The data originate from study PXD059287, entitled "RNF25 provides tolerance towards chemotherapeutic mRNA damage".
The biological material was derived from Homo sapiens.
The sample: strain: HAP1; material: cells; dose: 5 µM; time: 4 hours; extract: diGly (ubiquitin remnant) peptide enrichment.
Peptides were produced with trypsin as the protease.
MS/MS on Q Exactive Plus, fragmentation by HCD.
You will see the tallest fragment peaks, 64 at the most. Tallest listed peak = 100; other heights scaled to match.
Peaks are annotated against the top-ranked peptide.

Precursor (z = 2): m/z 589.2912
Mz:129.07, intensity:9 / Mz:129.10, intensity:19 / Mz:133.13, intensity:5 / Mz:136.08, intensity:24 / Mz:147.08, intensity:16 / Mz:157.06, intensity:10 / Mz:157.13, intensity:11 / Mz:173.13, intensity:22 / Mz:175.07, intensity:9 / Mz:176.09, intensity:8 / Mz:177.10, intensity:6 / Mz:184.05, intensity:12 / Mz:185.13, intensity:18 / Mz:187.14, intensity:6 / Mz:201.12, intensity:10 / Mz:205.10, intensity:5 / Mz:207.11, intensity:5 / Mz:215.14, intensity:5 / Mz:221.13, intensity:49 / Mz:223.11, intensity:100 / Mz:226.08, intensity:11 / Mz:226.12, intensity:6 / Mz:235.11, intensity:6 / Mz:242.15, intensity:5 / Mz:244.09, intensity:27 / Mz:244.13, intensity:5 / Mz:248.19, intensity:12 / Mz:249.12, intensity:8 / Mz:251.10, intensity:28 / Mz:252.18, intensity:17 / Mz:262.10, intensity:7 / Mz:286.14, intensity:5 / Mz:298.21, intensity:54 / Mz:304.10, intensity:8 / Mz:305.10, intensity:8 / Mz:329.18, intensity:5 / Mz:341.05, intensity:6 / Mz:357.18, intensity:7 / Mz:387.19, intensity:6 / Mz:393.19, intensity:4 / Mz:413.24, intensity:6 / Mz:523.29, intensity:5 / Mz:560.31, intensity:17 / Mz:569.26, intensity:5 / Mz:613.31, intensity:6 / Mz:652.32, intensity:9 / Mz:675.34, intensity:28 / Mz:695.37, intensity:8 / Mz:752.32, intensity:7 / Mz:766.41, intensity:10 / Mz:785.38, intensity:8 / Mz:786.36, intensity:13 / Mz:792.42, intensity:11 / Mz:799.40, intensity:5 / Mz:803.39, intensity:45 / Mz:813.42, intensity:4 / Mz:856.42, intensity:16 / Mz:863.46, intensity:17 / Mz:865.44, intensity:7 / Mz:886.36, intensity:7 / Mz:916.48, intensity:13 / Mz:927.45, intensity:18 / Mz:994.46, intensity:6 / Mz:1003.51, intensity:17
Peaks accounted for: 185.13: y1 | 298.21: y2 | 413.24: y3 | 560.31: y4 | 675.34: y5 | 803.39: y6 | 916.48: y7 | 1003.51: y8 | 175.07: b2 | 262.10: b3 | 785.38: y6-18 | 786.36: y6-17 | 393.19: y6-18(2+) | 157.06: b2-18 | 244.09: b3-18 | 357.18: b4-18 | 147.08: a2 | 329.18: int. SLQ
What it could be: {"SSSLQDFDIR(+10)": "very strong, 99%"}
Mods: a heavy SILAC label on R10; Chemical formula: C43[13C]6H78N10[15N]4O19; Calculated monoisotopic mass: 1176.5650 Da; Matched intensity: 35%; Backbone bonds with an ion: 8 of 9; From protein: DNA polymerase epsilon catalytic subunit A (POLE, Q07864); Order not shown by the fragments: none